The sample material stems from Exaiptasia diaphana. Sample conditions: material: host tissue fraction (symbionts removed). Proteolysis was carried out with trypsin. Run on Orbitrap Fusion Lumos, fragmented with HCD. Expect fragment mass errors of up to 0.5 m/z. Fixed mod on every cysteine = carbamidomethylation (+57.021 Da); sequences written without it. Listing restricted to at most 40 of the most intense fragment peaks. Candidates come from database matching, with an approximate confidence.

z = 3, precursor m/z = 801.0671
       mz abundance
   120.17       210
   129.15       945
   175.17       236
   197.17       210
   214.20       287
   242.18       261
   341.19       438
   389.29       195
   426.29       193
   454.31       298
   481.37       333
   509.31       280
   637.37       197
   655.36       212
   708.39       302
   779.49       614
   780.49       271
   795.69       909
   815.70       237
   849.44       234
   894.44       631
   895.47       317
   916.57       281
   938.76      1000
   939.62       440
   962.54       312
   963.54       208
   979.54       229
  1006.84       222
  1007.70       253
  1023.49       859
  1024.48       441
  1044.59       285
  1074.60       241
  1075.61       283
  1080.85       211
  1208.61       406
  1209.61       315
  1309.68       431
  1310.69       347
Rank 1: QLFHPDQLITGKEDAANNYAR (confidence 0.50); else QLFHPDQLLTGKEDAANNYAR (confidence 0.50)
Assignments for the leading candidate:
ion	m/z
F immonium	120.17
y1+	175.17
a2+	214.20
b2+	242.18
b3+	389.29
b4-NH3+	509.31
y5+	637.37
y12++	655.36
y6+	708.39
y7+	779.49
y7+ 13C	780.49
b7-NH3+	849.44
y8+	894.44
y8+ 13C	895.47
y17++	938.76
b8-NH3+	962.54
b8-NH3+ 13C	963.54
b8+	979.54
y18++	1006.84
y9+	1023.49
y9+ 13C	1024.48
b9-H2O+	1074.60
b9-NH3+	1075.61
y19++	1080.85
y11+	1208.61
y11+ 13C	1209.61
y12+	1309.68
y12+ 13C	1310.69